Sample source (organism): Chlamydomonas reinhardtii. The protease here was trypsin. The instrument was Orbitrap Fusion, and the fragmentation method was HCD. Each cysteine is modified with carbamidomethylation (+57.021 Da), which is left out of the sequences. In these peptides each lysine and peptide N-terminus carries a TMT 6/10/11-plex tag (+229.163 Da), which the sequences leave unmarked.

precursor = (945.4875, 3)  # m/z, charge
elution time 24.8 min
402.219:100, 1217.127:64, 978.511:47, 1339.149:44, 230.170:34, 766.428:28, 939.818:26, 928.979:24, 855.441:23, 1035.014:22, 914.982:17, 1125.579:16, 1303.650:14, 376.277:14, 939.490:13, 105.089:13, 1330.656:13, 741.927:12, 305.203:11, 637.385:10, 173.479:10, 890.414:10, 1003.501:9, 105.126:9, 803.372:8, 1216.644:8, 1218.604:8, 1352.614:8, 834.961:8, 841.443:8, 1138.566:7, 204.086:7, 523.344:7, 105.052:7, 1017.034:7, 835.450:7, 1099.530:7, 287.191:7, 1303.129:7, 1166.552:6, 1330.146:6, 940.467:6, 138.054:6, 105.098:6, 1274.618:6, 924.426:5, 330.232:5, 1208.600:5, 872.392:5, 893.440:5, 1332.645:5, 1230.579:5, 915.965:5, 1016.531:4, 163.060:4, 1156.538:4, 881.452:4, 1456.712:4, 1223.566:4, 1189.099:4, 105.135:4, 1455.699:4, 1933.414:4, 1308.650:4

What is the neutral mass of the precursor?
2833.441 Da. Working: subtract the proton mass 1.00728 from the m/z, then multiply by 3.

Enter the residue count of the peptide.
20 residues.

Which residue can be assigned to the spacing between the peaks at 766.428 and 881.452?
Gap 115.024: aspartate (D), residue mass 115.027.

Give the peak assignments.
whole tag 230.170 | b1+ 287.191 | y1+ 376.277 | b2+ 402.219 | y2+ 523.344 | y3+ 637.385 | y8++ 741.927 | y4+ 766.428 | b7+ 803.372 | y10++ 834.961 | b13++ 855.441 | b8-H2O+ 872.392 | y5+ 881.452 | b8+ 890.414 | b14++ 928.979 | precursor-H2O+++ 939.490 | precursor-NH3+++ 939.818 | y6+ 978.511 | b9+ 1003.501 | y13++ 1016.531 | y13++ 13C 1017.034 | b16++ 1035.014 | b17++ 1099.530 | y7+ 1125.579 | b18++ 1156.538 | b10+ 1166.552 | y18-NH3++ 1208.600 | y18++ 1217.127 | b11+ 1223.566 | y19++ 1274.618 | b12+ 1352.614

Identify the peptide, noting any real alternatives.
{"GN(deam)GTGGESIYGEKFPDENFK": 0.98}